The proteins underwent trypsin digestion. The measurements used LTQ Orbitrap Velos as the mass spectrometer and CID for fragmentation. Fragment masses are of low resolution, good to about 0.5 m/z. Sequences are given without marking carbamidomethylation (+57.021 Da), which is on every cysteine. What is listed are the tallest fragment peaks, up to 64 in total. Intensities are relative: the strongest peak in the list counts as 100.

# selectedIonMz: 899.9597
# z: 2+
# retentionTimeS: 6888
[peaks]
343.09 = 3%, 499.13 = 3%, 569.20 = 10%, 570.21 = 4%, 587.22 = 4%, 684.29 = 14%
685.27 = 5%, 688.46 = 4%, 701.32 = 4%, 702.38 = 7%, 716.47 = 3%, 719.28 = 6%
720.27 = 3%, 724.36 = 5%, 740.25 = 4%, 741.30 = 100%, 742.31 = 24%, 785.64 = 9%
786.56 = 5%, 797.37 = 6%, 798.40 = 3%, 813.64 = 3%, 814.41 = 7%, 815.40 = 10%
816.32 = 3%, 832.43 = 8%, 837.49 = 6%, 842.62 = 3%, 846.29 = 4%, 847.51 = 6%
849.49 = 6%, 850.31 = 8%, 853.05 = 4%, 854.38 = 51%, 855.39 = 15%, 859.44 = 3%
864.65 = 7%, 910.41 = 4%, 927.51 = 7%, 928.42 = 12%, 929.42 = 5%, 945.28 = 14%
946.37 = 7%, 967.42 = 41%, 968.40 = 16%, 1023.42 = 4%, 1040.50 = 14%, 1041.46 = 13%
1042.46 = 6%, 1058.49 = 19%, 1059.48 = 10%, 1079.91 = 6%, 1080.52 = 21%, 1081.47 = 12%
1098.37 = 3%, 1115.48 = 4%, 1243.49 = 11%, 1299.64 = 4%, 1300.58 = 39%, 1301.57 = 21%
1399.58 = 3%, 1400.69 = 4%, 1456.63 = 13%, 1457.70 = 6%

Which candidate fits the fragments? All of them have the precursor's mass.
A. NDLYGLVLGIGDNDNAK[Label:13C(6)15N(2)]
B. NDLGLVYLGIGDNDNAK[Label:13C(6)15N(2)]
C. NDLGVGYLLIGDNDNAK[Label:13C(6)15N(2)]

Answer C: NDLGVGYLLIGDNDNAK[Label:13C(6)15N(2)]. Ion types: b and y; matched: 11 for A, 12 for B and 19 for C.

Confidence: 99%
Interpreted peaks: b3 = 343.09; b5 = 499.13; y5 = 569.20; y5 isotope = 570.21; y6 = 684.29; y6 isotope = 685.27; b7-H2O = 701.32; b7-NH3 = 702.38; b7 = 719.28; b7 isotope = 720.27; y7 = 741.30; y7 isotope = 742.31; y15++ = 785.64; b8-H2O = 814.41; b8-NH3 = 815.40; b8-NH3 isotope = 816.32; b8 = 832.43; y8 = 854.38; y8 isotope = 855.39; b9-H2O = 927.51; b9-NH3 = 928.42; b9-NH3 isotope = 929.42; y9 = 967.42; y9 isotope = 968.40; b10-H2O = 1040.50; b10 = 1058.49; b10 isotope = 1059.48; y10 = 1080.52; y10 isotope = 1081.47; b11 = 1115.48; y11 = 1243.49; y12 = 1300.58; y12 isotope = 1301.57; y13 = 1399.58; y14 = 1456.63; y14 isotope = 1457.70